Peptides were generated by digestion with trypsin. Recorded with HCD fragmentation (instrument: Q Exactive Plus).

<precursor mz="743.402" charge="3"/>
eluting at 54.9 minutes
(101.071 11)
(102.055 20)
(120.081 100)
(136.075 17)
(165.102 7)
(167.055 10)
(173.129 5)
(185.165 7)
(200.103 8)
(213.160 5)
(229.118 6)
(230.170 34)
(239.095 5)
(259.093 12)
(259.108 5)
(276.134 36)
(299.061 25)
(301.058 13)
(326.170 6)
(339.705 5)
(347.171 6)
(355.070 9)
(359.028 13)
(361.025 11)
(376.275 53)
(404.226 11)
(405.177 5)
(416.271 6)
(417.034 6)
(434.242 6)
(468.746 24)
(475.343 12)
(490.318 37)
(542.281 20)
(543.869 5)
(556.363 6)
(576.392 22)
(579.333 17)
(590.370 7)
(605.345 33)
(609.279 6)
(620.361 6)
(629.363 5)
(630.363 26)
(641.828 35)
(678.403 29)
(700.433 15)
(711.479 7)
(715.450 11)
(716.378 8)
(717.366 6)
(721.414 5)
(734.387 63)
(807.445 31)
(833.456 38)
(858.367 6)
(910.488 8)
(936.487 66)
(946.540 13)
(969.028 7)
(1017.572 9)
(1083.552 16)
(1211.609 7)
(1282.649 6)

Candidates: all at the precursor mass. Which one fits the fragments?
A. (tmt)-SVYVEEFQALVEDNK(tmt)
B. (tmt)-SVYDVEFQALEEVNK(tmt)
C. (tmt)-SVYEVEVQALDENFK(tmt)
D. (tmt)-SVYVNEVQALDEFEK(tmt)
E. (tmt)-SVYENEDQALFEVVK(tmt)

Best fit: A

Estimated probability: 99%
Peak identities:
m/z 101.071: imm Q
m/z 102.055: imm E
m/z 120.081: imm F
m/z 136.075: imm Y
m/z 185.165: int(LV-28)
m/z 200.103: int(QA)
m/z 213.160: int(LV)
m/z 229.118: int(VE)
m/z 230.170: cleaved tag
m/z 259.093: int(EE)
m/z 276.134: int(FQ)
m/z 347.171: int(FQA)
m/z 376.275: y1
m/z 405.177: int(EFQ)
m/z 416.271: b2
m/z 490.318: y2
m/z 579.333: b3
m/z 605.345: y3
m/z 678.403: b4
m/z 716.378: y4-18
m/z 717.366: y4-17
m/z 734.387: y4
m/z 807.445: b5
m/z 833.456: y5
m/z 936.487: b6
m/z 946.540: y6
m/z 1017.572: y7
m/z 1083.552: b7
m/z 1211.609: b8
m/z 1282.649: b9